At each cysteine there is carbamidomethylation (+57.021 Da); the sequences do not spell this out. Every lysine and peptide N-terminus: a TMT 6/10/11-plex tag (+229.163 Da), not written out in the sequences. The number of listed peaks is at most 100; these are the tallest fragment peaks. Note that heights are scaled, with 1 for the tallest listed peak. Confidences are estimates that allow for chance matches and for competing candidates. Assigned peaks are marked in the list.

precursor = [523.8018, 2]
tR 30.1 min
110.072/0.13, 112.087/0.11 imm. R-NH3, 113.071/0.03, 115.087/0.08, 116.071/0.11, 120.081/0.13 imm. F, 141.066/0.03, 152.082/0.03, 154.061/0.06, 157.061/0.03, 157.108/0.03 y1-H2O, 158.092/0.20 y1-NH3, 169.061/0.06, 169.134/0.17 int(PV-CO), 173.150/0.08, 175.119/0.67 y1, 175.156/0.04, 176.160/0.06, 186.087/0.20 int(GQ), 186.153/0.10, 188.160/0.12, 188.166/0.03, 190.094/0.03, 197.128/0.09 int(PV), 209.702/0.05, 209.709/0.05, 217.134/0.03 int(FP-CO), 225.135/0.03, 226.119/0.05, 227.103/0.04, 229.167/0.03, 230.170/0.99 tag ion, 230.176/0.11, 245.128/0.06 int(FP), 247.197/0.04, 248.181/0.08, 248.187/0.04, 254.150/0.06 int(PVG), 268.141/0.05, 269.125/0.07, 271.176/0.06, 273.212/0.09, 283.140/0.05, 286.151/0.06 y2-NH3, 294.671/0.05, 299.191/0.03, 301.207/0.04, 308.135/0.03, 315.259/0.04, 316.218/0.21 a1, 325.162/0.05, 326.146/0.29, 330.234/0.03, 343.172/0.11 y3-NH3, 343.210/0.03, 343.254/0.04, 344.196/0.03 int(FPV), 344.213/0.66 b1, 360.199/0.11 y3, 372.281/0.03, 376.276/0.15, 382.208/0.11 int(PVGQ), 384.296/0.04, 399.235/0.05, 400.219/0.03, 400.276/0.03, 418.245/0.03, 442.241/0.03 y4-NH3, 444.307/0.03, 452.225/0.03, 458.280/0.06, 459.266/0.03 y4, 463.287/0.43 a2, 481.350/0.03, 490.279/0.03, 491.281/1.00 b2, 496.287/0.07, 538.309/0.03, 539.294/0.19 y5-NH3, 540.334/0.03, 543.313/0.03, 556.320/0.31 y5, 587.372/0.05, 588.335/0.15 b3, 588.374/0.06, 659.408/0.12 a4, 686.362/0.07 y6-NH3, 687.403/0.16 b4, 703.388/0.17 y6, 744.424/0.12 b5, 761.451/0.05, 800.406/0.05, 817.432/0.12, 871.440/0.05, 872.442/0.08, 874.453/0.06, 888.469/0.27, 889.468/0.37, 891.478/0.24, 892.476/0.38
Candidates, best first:
1) NFPVGQR [0.99]
Chemical formula: C44[13C]4H76N13[15N]O12
Precursor mass error: +1.8 ppm
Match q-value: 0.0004
Organism: Homo sapiens
Neutral mass: 1045.589 Da

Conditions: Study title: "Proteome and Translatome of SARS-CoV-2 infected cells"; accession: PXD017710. The sample originates from Homo sapiens. Sample conditions: run type: fraction series; material: cells; fraction: 5. Proteins were subjected to digestion with trypsin. Instrument = Q Exactive HF; fragmentation = HCD.